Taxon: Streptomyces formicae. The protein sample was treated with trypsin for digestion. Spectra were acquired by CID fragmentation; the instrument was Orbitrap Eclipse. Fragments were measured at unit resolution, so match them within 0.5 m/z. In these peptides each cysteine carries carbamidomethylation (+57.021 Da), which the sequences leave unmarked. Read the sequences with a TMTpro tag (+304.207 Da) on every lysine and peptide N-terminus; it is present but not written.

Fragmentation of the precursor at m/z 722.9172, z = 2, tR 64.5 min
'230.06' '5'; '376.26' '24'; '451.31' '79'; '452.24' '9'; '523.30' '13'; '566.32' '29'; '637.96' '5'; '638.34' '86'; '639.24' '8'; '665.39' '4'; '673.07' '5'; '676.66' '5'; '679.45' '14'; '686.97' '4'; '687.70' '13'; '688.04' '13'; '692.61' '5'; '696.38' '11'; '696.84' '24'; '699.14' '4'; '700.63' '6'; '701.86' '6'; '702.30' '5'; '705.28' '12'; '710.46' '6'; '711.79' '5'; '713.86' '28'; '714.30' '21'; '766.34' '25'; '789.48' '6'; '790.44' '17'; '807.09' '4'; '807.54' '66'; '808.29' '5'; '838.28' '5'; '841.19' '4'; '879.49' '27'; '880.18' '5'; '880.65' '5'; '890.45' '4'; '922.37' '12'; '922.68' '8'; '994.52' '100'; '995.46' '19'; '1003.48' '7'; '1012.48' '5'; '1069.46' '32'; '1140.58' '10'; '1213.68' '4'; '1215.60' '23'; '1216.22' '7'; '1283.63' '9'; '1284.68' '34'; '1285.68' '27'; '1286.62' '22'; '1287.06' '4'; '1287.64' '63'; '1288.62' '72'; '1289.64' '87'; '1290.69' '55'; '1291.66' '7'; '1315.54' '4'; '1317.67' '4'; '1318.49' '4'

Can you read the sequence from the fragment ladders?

The precursor, m/z 722.9172 with charge state 2+, has neutral mass 1443.820 Da.

From the C-terminus, the y series, with water plus one proton (19.018) as its origin:
y1 451.31: +432.29 = K(+304.21)
y2 566.32: +115.01 = D
y3 679.45: +113.13 = L/I
y4 807.54: +128.09 = Q
y5 922.37: +114.83 = D
y6 1069.46: +147.09 = F
The gap from the last y ion to the whole peptide (MH+) is 375.37, which corresponds to A with the terminal +304.21

b ladder from the N-terminus, baseline proton = 1.007:
b1 376.26: +375.25 = A with the terminal +304.21
b2 523.30: +147.04 = F
b3 638.34: +115.04 = D
b4 766.34: +128.00 = Q
b5 879.49: +113.15 = L/I
b6 994.52: +115.03 = D
Gap between the last b ion and the whole peptide (MH+, less water): 432.30 = K(+304.21)

Match: AFDQIDK, calculated mass 1443.822 Da. The steps do not tell L from I, so the letters chosen there are not shown by the ladders.

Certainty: 0.99
Annotation: 451.31 = y1; 566.32 = y2; 679.45 = y3; 807.54 = y4; 922.37 = y5; 1069.46 = y6; 376.26 = b1; 523.30 = b2; 638.34 = b3; 766.34 = b4; 879.49 = b5; 994.52 = b6; 789.48 = y4-18; 790.44 = y4-17; 713.86 = p-18(2+); 452.24 = y1+i; 639.24 = b3+i; 995.46 = b6+i